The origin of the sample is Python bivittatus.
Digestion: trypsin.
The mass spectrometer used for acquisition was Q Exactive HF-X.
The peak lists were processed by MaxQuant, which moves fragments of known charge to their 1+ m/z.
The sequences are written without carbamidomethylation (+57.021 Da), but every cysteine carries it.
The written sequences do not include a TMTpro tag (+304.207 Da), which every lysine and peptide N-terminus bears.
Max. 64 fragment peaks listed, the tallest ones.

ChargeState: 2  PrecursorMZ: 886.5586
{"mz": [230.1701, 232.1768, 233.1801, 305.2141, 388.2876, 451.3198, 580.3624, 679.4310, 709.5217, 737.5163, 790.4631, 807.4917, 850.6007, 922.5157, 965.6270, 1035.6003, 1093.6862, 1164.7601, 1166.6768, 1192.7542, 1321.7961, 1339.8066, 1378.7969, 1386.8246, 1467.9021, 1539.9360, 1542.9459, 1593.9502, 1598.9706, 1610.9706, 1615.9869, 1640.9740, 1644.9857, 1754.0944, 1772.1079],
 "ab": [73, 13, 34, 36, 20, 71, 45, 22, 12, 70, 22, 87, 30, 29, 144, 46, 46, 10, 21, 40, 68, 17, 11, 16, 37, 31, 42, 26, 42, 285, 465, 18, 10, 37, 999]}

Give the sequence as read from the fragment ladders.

Given a precursor m/z of 886.5586 and a charge of 2+, the neutral mass equals 1771.103 Da.

The y series goes from the C-terminus, and its starting value is water plus a proton (19.018):
y1 451.3198: +432.3020 = K(+304.21)
y2 580.3624: +129.0426 = E
y3 679.4310: +99.0686 = V
y4 807.4917: +128.0607 = Q
y5 922.5157: +115.0240 = D
y6 1035.6003: +113.0846 = L/I
MH+ exceeds the last y ion by 736.51, corresponding to K(+304.21) with the terminal +304.21

b ladder, starting at 1.007 for a proton, read from the N-terminus:
b1 737.5163: +736.5090 = K(+304.21) with the terminal +304.21
b2 850.6007: +113.0844 = L/I
b3 965.6270: +115.0263 = D
b4 1093.6862: +128.0592 = Q
b5 1192.7542: +99.0680 = V
b6 1321.7961: +129.0419 = E
Final b -> MH+ less water: 432.30 = K(+304.21)

So the match is KLDQVEK, and its mass works out to 1771.103 Da. These steps cannot tell L from I.

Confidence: 99%
Marked peaks: [(305.2141, "whole tag"), (451.3198, "y1"), (580.3624, "y2"), (679.4310, "y3"), (709.5217, "a1"), (737.5163, "b1"), (790.4631, "y4-NH3"), (807.4917, "y4"), (850.6007, "b2"), (922.5157, "y5"), (965.6270, "b3"), (1035.6003, "y6"), (1093.6862, "b4"), (1164.7601, "a5"), (1192.7542, "b5"), (1321.7961, "b6"), (1772.1079, "parent")]